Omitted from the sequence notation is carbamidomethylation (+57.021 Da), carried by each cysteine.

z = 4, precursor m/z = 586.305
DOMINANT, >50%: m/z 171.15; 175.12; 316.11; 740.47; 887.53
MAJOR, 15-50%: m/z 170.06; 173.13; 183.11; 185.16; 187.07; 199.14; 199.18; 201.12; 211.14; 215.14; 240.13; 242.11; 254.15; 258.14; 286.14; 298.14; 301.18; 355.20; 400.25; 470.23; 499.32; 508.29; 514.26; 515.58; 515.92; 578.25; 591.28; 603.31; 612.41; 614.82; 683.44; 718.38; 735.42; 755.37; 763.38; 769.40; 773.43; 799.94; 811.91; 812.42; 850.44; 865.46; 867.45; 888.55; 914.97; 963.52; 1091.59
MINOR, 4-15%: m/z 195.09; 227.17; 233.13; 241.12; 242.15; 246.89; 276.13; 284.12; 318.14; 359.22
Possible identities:
- VVGEEVMKELHQLDQVAYVR, 99%
Modified residues: none; Formula: C103H168N28O32S; Share of listed intensity explained: 32%; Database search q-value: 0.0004; Protein: Transcriptional repressor NrdR (nrdR, A0A0K2G6T1); Protein positions: 107-126; Protein's organism: Nitrospira moscoviensis; Neutral mass: 2341.191 Da; Stretches of unproven order: G3-V6, K8-L10, Q15-V16, A17-V19
Assignments:
m/z 171.15: a2
m/z 175.12: y1
m/z 199.14: b2
m/z 286.14: int. VGE
m/z 316.11: int. GEE
m/z 508.29: y4
m/z 614.82: y10++
m/z 718.38: y6-NH3
m/z 735.42: y6
m/z 799.94: y13++
m/z 850.44: y7
m/z 865.46: y14++
m/z 963.52: y8
m/z 1091.59: y9

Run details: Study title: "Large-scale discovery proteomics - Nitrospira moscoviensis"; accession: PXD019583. The specimen is from Nitrospira moscoviensis. Conditions of this sample: run type: fraction series; strain: M-1; genome: NZ_CP011801.1; material: cells; medium: NOB mineral salts medium with nitrite; setting: membrane bioreactor, steady state; extract: soluble protein fraction, high pH reversed-phase fractionated; fraction: high pH fraction 6. The digestion used trypsin. Instrument used: Q Exactive.